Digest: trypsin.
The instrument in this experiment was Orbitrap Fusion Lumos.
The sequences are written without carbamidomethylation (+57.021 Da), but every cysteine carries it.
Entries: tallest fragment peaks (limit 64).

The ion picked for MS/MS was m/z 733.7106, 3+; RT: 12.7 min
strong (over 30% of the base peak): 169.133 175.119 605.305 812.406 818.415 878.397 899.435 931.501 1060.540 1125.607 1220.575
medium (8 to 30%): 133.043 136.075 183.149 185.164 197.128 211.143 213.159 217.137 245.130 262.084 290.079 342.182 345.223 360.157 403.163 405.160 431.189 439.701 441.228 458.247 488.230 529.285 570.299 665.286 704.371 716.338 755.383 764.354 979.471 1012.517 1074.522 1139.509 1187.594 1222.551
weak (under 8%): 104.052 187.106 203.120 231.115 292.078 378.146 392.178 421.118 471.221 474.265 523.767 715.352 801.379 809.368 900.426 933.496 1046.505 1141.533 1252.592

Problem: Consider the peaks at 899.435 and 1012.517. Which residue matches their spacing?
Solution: The distance between the peaks is 113.082, which fits the residue mass of leucine or isoleucine (L/I), 113.084.

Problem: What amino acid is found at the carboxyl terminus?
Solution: Arginine (R).

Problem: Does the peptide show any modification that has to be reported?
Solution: No, none to report.

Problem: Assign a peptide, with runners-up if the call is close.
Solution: TRYEDVNPVLLSGPEAPWR [secure, 99%]

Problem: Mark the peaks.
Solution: imm. Y = 136.075 | y1 = 175.119 | b7-NH3^2 = 431.189 | b7^2 = 439.701 | y3-NH3 = 441.228 | y3 = 458.247 | b8^2 = 488.230 | y4 = 529.285 | b5 = 665.286 | y6 = 755.383 | b6 = 764.354 | y7 = 812.406 | b7 = 878.397 | y8 = 899.435 | y9 = 1012.517 | b9 = 1074.522 | y10 = 1125.607 | b10 = 1187.594